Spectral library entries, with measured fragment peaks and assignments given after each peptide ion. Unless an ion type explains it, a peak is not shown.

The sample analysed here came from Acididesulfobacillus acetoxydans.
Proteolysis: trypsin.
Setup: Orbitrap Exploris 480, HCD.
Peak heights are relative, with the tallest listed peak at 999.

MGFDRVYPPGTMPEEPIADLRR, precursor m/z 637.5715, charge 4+
```
* Mz 104.053 Int 306 Imm-M
* Mz 120.081 Int 141 Imm-F
* Mz 136.076 Int 277 Imm-Y
* Mz 175.120 Int 289 y1+
* Mz 222.657 Int 150 y3++
* Mz 300.157 Int 999 int(IAD)
* Mz 356.144 Int 87 int(PEE)
* Mz 399.222 Int 153 y10+++
* Mz 413.239 Int 153 int(IADL)
* Mz 420.758 Int 207 y7++
* Mz 435.199 Int 97 b7++
* Mz 444.305 Int 81 y3+
* Mz 483.728 Int 121 b8++
* Mz 485.277 Int 64 y8++
* Mz 527.935 Int 102 y14+++
* Mz 528.269 Int 120 y14+++ iso1
* Mz 532.257 Int 61 b9++
* Mz 549.793 Int 54 y9++
* Mz 560.293 Int 411 y15+++
* Mz 560.628 Int 542 y15+++ iso1
* Mz 598.327 Int 767 y10++
* Mz 607.260 Int 90 b5+
* Mz 663.842 Int 145 y11++
* Mz 664.349 Int 220 y11++ iso1
* Mz 705.352 Int 70 y12-H2O++
* Mz 706.341 Int 188 b6+
* Mz 714.359 Int 67 y12++
* Mz 714.865 Int 73 y12++ iso1
* Mz 742.881 Int 354 y13++
* Mz 782.402 Int 184 y14-H2O++
* Mz 787.060 Int 79 y20+++
* Mz 791.410 Int 931 y14++
* Mz 806.084 Int 158 y21+++
* Mz 806.417 Int 260 y21+++ iso1
* Mz 823.472 Int 61 y7-NH3+
* Mz 830.928 Int 51 y15-H2O++
* Mz 831.419 Int 75 y15-NH3++
* Mz 839.938 Int 217 y15++
* Mz 841.406 Int 242 a7+
* Mz 869.401 Int 722 b7+
* Mz 1195.643 Int 78 y10+
* Mz 1221.574 Int 53 b11+
```
Conf.: very strong

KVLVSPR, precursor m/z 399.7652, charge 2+
```
* Mz 101.108 Int 49 a1+
* Mz 112.088 Int 35 Imm-R-NH3
* Mz 158.094 Int 15 y1-NH3+
* Mz 175.120 Int 134 y1+
* Mz 200.179 Int 15 a2+
* Mz 210.162 Int 38 b2-H2O+
* Mz 211.146 Int 52 b2-NH3+
* Mz 228.172 Int 53 b2+
* Mz 255.148 Int 53 y2-NH3+
* Mz 272.176 Int 41 y2+
* Mz 323.245 Int 18 b3-H2O+
* Mz 341.255 Int 19 b3+
* Mz 342.179 Int 35 y3-NH3+
* Mz 359.206 Int 93 y3+
* Mz 391.253 Int 101 precursor-NH3++
* Mz 458.275 Int 259 y4+
* Mz 571.359 Int 999 y5+
* Mz 653.407 Int 23 y6-NH3+
* Mz 670.428 Int 548 y6+
```
Conf.: very strong

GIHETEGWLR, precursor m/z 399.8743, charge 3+
```
* Mz 102.056 Int 230 Imm-E
* Mz 110.072 Int 203 Imm-H
* Mz 143.119 Int 320 a2+
* Mz 159.093 Int 348 Imm-W
* Mz 175.120 Int 545 y1+
* Mz 229.133 Int 229 y3-NH3++
* Mz 267.112 Int 228 int(HE)
* Mz 288.205 Int 823 y2+
* Mz 308.172 Int 213 b3+
* Mz 437.213 Int 178 b4+
* Mz 474.281 Int 330 y3+
* Mz 531.305 Int 999 y4+
```
Conf.: very strong

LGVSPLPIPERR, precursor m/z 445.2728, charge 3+
```
* Mz 129.103 Int 297 int(GV-CO)
* Mz 143.119 Int 300 a2+
* Mz 157.098 Int 126 int(GV)
* Mz 171.114 Int 178 b2+
* Mz 175.120 Int 458 y1+
* Mz 183.150 Int 167 int(PL-CO)
* Mz 185.093 Int 112 int(SP)
* Mz 187.109 Int 72 int(VS)
* Mz 211.146 Int 116 int(PL)
* Mz 270.181 Int 75 b3+
* Mz 331.223 Int 224 y2+
* Mz 384.232 Int 449 y6++
* Mz 436.258 Int 115 b5-H2O+
* Mz 440.770 Int 59 y7++
* Mz 489.301 Int 501 y8++
* Mz 532.817 Int 759 y9++
* Mz 557.317 Int 138 y4+
* Mz 582.350 Int 312 y10++
* Mz 601.853 Int 86 y11-H2O++
* Mz 610.863 Int 999 y11++
* Mz 750.430 Int 179 y6-NH3+
* Mz 767.452 Int 241 y6+
```
Conf.: very strong

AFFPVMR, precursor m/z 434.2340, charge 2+
```
* Mz 120.081 Int 859 Imm-F
* Mz 175.120 Int 92 y1+
* Mz 191.119 Int 529 a2+
* Mz 219.114 Int 314 b2+
* Mz 251.645 Int 296 y4++
* Mz 289.135 Int 35 y2-NH3+
* Mz 306.162 Int 47 y2+
* Mz 325.180 Int 75 y5++
* Mz 405.229 Int 86 y3+
* Mz 485.254 Int 51 y4-NH3+
* Mz 502.283 Int 999 y4+
* Mz 632.325 Int 36 y5-NH3+
* Mz 649.352 Int 515 y5+
* Mz 796.424 Int 25 y6+
```
Conf.: very strong